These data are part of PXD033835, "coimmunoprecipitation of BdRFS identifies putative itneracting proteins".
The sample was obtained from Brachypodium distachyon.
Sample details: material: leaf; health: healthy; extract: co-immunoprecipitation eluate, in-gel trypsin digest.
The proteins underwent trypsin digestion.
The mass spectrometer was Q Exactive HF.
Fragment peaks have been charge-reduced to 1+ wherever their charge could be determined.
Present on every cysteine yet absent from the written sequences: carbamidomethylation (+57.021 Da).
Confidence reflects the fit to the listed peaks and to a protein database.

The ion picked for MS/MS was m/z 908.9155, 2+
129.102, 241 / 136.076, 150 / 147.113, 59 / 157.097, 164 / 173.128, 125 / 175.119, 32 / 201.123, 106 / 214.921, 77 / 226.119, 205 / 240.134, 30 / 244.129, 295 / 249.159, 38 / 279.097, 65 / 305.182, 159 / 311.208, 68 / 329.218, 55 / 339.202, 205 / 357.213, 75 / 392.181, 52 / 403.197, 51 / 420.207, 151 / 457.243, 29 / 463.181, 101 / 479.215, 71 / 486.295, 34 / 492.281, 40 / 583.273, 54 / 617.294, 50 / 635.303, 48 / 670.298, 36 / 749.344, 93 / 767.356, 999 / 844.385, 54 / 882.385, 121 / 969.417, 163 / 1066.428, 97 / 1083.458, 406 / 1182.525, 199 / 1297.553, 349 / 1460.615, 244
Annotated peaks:
129.102,a2+
136.076,immonium Y
147.113,y1+
157.097,b2+
173.128,int(SL-CO)
201.123,int(SL)
226.119,b3-H2O+
244.129,b3+
279.097,int(YD)
305.182,y3+
329.218,a4+
339.202,b4-H2O+
357.213,b4+
392.181,int(LYD)
420.207,y4+
463.181,int(DPSY)
479.215,int(SLYD)
583.273,y5+
617.294,b6-H2O+
635.303,b6+
670.298,y6+
749.344,y7-H2O+
767.356,y7+
882.385,y8+
969.417,y9+
1066.428,y10-NH3+
1083.458,y10+
1182.525,y11+
1297.553,y12+
1460.615,y13+
Plausible peptides:
1. GVSLYDVNSDPSYDGTK: confident
Calculated monoisotopic mass: 1815.8163 Da | Precursor error: +0.1 ppm | Share of listed intensity explained: 92% | Bond coverage: 14 of 16 | Protein: Subtilisin-like protease (BRADI_2g51440v3, A0A0Q3N0I0) | Precursor neutral mass: 1815.816 Da